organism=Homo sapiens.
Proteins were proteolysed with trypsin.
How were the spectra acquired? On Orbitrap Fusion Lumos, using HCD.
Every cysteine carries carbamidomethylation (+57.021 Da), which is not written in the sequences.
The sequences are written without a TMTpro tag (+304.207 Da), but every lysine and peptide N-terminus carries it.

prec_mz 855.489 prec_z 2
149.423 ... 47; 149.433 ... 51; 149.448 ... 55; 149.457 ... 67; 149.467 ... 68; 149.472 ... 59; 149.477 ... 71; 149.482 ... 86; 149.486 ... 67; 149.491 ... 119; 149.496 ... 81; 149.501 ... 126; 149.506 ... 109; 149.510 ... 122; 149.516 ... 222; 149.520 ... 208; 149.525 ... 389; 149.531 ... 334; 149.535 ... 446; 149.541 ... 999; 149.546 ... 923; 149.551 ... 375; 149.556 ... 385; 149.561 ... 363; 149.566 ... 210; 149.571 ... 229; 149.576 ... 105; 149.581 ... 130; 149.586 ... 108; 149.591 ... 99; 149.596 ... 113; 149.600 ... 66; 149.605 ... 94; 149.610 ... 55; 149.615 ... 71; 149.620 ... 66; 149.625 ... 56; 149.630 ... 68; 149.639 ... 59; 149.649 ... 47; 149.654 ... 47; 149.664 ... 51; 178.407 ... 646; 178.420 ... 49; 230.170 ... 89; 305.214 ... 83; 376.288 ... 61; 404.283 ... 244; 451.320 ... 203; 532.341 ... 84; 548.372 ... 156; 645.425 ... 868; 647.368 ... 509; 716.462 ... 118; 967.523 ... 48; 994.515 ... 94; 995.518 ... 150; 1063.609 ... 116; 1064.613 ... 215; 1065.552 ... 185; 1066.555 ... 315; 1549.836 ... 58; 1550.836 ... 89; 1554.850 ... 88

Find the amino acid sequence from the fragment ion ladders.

Since the precursor at m/z 855.489 has charge 2+, its neutral mass is 1708.963 Da.

y ladder as read from the C-terminus, with water plus a proton (19.018) as the base:
y1 451.320: +432.302 = K(+304.21)
y2 548.372: +97.052 = P
y3 645.425: +97.053 = P
y4 716.462: +71.037 = A
y ion 1063.609: +347.147 = an open gap
What is left from the last y ion to MH+: 646.36 = an open gap

Beginning at a proton (1.007), read the b ions from the N-terminus:
b1 404.283: +403.276 = V with the terminal +304.21
b2 532.341: +128.058 = Q
b3 647.368: +115.027 = D
b ion 994.515: +347.147 = an open gap
b ion 1065.552: +71.037 = A
Subtracting water and the last b ion from MH+: 626.41 = an open gap

Putting the steps together: VQD<gap 347.147>APPK. This is not a full sequence.

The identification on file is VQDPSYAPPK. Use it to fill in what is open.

Gap 347.147 -> PSY (347.148)
The whole peptide comes to 1708.965 Da, against 1708.963 measured.

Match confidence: 0.99
Marked peaks:
305.214  whole tag
376.288  a1
404.283  b1
451.320  y1
532.341  b2
548.372  y2
645.425  y3
647.368  b3
716.462  y4
994.515  b6
1063.609  y7
1065.552  b7